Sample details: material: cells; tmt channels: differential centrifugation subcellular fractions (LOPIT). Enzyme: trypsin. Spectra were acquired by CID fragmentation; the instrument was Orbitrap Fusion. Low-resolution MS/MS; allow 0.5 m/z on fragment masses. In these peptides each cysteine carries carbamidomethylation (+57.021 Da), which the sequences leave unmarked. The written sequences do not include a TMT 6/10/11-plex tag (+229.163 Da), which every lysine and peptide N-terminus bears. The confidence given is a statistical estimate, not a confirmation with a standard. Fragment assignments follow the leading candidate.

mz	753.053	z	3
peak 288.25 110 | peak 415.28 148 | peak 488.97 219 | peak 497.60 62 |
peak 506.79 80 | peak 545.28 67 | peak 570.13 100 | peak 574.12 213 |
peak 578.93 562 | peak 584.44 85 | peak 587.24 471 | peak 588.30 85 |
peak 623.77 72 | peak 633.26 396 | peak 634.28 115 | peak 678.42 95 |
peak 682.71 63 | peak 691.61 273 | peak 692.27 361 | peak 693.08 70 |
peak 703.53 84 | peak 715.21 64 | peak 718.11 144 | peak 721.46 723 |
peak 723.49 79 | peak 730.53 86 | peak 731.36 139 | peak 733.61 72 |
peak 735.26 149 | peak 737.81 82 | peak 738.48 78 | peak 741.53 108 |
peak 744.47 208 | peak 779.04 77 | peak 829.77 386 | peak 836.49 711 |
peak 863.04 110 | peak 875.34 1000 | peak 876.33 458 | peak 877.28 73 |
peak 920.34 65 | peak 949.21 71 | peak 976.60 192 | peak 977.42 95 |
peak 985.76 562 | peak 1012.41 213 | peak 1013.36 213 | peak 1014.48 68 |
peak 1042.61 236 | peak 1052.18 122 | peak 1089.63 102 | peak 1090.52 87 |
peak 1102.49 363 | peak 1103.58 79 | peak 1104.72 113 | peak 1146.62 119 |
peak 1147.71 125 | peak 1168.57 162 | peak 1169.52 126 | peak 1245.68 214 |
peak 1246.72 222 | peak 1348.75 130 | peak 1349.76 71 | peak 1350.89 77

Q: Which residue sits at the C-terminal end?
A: That is arginine (R).

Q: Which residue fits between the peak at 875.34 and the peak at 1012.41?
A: The difference is 137.07, which corresponds to histidine (H), residue mass 137.06.

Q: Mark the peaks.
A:
  288.25 y2
  488.97 b7++
  506.79 y8++
  545.28 b8++
  574.12 b9++
  633.26 b4 or y17+++
  692.27 b11++
  715.21 y12++
  730.53 b5
  731.36 b12-H2O++
  875.34 y7
  876.33 y7 13C
  949.21 y17++
  976.60 b7
  977.42 b7 13C
  985.76 b16++
  1012.41 y8
  1089.63 b8
  1090.52 b8 13C
  1146.62 b9
  1168.57 y10
  1169.52 y10 13C
  1245.68 b10

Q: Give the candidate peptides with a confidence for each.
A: MSGQPVFIGVHPSNCELR
Assignment confidence: confident

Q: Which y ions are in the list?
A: y2, y7, y8, y10, y12 and y17.

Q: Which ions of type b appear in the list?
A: b5, b7, b8, b9, b10, b11 and b16.